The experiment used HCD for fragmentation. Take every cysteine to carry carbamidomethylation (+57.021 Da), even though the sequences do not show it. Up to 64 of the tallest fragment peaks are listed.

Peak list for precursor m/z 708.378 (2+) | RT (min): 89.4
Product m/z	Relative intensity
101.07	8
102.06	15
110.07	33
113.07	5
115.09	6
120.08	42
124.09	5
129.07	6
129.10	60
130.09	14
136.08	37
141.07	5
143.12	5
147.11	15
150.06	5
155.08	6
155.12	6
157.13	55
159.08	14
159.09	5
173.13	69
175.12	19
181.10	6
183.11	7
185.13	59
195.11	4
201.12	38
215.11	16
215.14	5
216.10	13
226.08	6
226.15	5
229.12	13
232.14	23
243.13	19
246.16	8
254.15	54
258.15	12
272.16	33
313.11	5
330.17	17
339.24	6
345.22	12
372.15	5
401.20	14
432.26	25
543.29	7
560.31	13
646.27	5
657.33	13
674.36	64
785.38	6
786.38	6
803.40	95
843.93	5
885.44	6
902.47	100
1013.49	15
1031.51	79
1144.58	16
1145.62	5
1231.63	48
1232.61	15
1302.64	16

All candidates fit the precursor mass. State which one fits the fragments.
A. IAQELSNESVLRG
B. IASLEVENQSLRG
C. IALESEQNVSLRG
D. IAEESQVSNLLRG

Option: B; peptide: IASLEVENQSLRG. Matched b and y ion counts: 6 for A, 13 for B, 8 for C and 5 for D.

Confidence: 99%
Fragment annotation: 232.14 y2+, 345.22 y3+, 432.26 y4+, 560.31 y5+, 674.36 y6+, 803.40 y7+, 902.47 y8+, 1031.51 y9+, 1144.58 y10+, 1231.63 y11+, 1302.64 y12+, 185.13 b2+, 272.16 b3+, 215.11 y2-NH3+, 543.29 y5-NH3+, 657.33 y6-NH3+, 785.38 y7-H2O+, 786.38 y7-NH3+, 885.44 y8-NH3+, 1013.49 y9-H2O+, 254.15 b3-H2O+, 157.13 a2+, 141.07 int AS-H2O, 159.08 int AS, 173.13 int SL-CO, 183.11 int SL-H2O, 201.12 int SL, 215.14 int LE-CO, 216.10 int QS, 229.12 int EV, 243.13 int LE, 330.17 int SLE, 372.15 int ENQ, 401.20 int ASLE, 101.07 immonium Q, 102.06 immonium E